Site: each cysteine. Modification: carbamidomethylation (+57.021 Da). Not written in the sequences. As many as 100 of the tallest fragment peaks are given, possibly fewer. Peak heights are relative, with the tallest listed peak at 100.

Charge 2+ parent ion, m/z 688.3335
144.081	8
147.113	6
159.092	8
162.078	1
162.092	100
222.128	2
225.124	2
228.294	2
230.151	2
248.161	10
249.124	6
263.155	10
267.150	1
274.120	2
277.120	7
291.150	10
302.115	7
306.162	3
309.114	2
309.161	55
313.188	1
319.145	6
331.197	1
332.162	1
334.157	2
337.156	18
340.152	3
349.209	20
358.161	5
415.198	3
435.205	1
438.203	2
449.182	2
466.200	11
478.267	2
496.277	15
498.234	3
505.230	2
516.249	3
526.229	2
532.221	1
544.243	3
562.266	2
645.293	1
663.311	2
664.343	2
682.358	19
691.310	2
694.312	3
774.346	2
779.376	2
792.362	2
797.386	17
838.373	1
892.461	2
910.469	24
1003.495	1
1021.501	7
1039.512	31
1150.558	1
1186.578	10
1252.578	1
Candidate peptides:
#1 (+42.01)-FFELDWFTTK, 85%
Formula: C69H90N12O18; Precursor mass error: +2.1 ppm; Share of listed intensity explained: 87%; Bonds covered: 9 of 9; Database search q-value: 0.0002; Neutral mass: 1374.652 Da; Order not fixed by the main ion series: none
Peak labels: 162.092 = a1, 309.161 = a2, 1039.512 = y8, 910.469 = y7, 349.209 = y3, 682.358 = y5, 337.156 = b2, 797.386 = y6, 496.277 = y4, 466.200 = b3, 248.161 = y2, 1186.578 = y9, 159.092 = imm. W, 277.120 = int FE, 302.115 = int DW, 1021.501 = y8-H2O, 147.113 = y1, 319.145 = b2-H2O, 249.124 = int FT, 358.161 = int ELD, 306.162 = int WF-CO, 415.198 = int LDW, 340.152 = int ELD-H2O, 694.312 = b5, 544.243 = int ELDW, 505.230 = int FELD, 478.267 = y4-H2O, 334.157 = int WF, 449.182 = int DWF, 230.151 = y2-H2O, 274.120 = int DW-CO, 664.343 = y5-H2O, 562.266 = int LDWF, 779.376 = y6-H2O, 438.203 = a3, 892.461 = y7-H2O, 435.205 = int WFT, 331.197 = y3-H2O

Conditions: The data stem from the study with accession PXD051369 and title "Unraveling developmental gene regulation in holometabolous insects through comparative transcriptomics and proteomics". The biological source of the sample is Bombyx mori. The sample: material: whole animal; time: pupa, day 3 post-pupation; stage: pupa. enzyme=trypsin. These are HCD spectra acquired on Orbitrap Exploris 480.